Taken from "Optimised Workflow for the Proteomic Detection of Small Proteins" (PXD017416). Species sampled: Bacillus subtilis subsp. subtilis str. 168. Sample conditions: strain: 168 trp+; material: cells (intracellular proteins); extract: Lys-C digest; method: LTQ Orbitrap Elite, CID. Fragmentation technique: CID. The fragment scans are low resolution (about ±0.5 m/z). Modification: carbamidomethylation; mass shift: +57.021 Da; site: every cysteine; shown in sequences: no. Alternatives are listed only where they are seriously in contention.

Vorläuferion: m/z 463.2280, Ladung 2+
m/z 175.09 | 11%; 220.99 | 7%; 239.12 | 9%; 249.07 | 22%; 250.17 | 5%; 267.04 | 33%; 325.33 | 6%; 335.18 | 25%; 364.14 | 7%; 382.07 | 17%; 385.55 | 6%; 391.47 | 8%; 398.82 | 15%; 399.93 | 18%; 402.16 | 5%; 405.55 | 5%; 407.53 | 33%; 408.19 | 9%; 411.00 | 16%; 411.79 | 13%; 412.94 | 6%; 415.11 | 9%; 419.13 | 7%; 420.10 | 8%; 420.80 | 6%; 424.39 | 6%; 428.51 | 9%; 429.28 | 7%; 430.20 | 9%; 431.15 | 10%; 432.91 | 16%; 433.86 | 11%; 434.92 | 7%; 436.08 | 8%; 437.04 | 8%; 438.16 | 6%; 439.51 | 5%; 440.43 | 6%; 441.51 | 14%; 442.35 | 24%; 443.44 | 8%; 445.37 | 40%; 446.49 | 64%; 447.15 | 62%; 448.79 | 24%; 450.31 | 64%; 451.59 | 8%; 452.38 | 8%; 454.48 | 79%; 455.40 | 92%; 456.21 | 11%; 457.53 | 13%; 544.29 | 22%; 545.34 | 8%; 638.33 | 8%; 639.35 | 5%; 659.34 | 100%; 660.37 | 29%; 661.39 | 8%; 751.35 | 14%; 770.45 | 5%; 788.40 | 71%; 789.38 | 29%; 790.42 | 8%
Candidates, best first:
* HEDNAAIR (confidence 99%)
Mods: none
Chemical formula: C37H60N14O14
Theoretical neutral mass: 924.4413 Da
Bond coverage: 6 of 7
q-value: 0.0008
Observed mass: 924.441 Da
Identified fragments: 175.09 -> y1, 239.12 -> a2, 249.07 -> b2-H2O, 267.04 -> b2, 364.14 -> b3-H2O, 382.07 -> b3, 430.20 -> y4, 454.48 -> precursor-H2O²⁺, 544.29 -> y5, 545.34 -> y5+i, 638.33 -> b6, 659.34 -> y6, 660.37 -> y6+i, 751.35 -> b7, 770.45 -> y7-H2O, 788.40 -> y7, 789.38 -> y7+i